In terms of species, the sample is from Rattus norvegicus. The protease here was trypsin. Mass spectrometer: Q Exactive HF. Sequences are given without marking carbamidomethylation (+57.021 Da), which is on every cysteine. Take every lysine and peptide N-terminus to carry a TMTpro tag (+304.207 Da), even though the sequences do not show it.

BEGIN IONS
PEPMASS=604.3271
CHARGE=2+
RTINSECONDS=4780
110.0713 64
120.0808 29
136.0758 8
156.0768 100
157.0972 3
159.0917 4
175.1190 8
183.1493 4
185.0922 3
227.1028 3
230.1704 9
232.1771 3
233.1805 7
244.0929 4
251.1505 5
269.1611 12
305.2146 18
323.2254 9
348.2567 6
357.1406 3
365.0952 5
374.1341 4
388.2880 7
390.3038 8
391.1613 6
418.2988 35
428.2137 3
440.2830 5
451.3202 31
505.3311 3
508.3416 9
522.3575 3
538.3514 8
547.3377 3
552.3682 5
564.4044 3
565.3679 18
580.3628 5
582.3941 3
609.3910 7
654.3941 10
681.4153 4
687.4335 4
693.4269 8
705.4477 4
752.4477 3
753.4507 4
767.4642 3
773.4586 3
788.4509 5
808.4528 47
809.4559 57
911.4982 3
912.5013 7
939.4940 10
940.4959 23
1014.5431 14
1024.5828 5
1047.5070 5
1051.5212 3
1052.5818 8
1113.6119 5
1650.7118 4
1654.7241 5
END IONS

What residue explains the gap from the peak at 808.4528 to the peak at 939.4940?
The distance between the peaks is 131.0412, which fits the residue mass of methionine (M), 131.0405.

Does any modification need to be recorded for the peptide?
No modification to report.

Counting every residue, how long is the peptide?
7 amino acid residues.

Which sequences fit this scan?
LFQDMLH
Assignment confidence: confident

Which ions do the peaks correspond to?
110.0713 (imm H); 120.0808 (imm F); 156.0768 (y_1); 244.0929 (int. QD); 251.1505 (y_2-18); 269.1611 (y_2); 305.2146 (tag ion); 390.3038 (a_1); 391.1613 (int. FQD); 418.2988 (b_1); 565.3679 (b_2); 693.4269 (b_3); 808.4528 (b_4); 911.4982 (a_5); 939.4940 (b_5); 1024.5828 (a_6); 1052.5818 (b_6)

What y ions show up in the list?
y1 and y2.